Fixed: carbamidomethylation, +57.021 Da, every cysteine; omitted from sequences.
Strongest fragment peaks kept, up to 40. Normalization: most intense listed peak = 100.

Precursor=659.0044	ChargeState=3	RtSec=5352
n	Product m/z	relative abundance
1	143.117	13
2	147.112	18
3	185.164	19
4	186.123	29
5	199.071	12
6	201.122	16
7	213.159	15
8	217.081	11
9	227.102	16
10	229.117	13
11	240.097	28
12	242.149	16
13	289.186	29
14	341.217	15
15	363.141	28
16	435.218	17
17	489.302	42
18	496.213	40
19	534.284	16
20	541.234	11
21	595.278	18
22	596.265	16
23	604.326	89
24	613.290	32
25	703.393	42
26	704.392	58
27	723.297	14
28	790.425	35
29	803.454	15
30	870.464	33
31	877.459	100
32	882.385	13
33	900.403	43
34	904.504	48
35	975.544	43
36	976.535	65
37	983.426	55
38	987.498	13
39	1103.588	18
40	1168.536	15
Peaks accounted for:
m/z 147.11: y1+ +K
m/z 289.19: y3+ +AA
m/z 489.30: y5+ +TV
m/z 604.33: y6+ +N[+0.9840]
m/z 703.39: y7+ +V
m/z 790.43: y8+ +S
m/z 877.46: y9+ +S
m/z 976.54: y10+ +V
m/z 613.29: b6+
m/z 900.40: b9+ +SEA
m/z 201.12: y2-NH3+
m/z 240.10: b2-H2O+
m/z 496.21: b5-H2O+
m/z 595.28: b6-H2O+
m/z 596.27: b6-NH3+
m/z 882.39: b9-H2O+
m/z 1168.54: b12-NH3+
m/z 199.07: internal-SE-H2O
m/z 217.08: internal-SE
m/z 242.15: internal-VAA
Peptide call: EQANAVSEAVVSSVN[+0.9840]TVAAK
P(correct): 0.99
Could also be: none
PTMs: deamidation on N15 | Formula: C82H139N23O33 | Bonds covered: 10 of 19 | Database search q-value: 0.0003 | Measured neutral mass: 1973.991 Da

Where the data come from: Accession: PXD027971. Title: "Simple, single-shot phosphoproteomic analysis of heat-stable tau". Organisms in this study: Macaca mulatta and Rattus norvegicus. Recorded for this sample: material: dorsolateral prefrontal cortex; time: 7 years of age; age group: young; extract: heat-stable fraction, total lysate (unenriched). Enzyme used for proteolysis: trypsin. Measured on Q Exactive.